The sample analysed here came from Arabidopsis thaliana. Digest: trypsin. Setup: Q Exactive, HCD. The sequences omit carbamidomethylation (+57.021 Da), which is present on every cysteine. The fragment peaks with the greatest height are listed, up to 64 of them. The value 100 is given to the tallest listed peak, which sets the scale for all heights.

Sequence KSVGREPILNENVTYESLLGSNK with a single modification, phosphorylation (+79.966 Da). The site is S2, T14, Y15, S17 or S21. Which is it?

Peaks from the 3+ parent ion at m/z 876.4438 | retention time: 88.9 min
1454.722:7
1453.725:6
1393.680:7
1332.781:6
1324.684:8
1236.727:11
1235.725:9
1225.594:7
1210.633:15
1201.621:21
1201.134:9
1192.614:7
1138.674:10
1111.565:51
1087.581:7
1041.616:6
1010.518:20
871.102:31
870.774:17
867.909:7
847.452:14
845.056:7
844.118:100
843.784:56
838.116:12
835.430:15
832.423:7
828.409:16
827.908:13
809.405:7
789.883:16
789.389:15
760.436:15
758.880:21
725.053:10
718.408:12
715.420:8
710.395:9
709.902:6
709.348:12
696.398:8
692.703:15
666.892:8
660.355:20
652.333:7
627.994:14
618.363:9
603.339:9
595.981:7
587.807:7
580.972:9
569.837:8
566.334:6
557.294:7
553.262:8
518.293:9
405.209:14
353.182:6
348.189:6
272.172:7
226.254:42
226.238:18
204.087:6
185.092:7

site: S2 | peptide: KS(ph)VGREPILNENVTYESLLGSNK. The ion evidence from b13++ at 758.880, y10 at 1111.565 and y11 at 1210.633 matches a modified S2 and not a modification on T14. The signal assigned to b13++ at 758.880, y9 at 1010.518 and y10 at 1111.565 is compatible with S2 and not with Y15. On the basis of b13++ at 758.880, y9 at 1010.518 and y10 at 1111.565, the site that fits is S2, not S17.

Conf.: confident, 99%
Explained peaks: 348.189 = y3; 405.209 = y4; 518.293 = y5; 718.408 = y7; 847.452 = y8; 1010.518 = y9; 1111.565 = y10; 1210.633 = y11; 1324.684 = y12; 1453.725 = y13; 587.807 = b10++; 652.333 = b11++; 709.348 = b12++; 758.880 = b13++; 809.405 = b14++; 1192.614 = y11-H2O; 832.423 = y15-NH3++; 1201.134 = y22-H3PO4++; 603.339 = b11-H3PO4++; 660.355 = b12-H3PO4++; 843.784 = prec-H3PO4+++; 870.774 = prec-NH3+++; 844.118 = prec-H3PO4+++ iso1; 871.102 = prec-NH3+++ iso1; 1454.722 = y13 iso1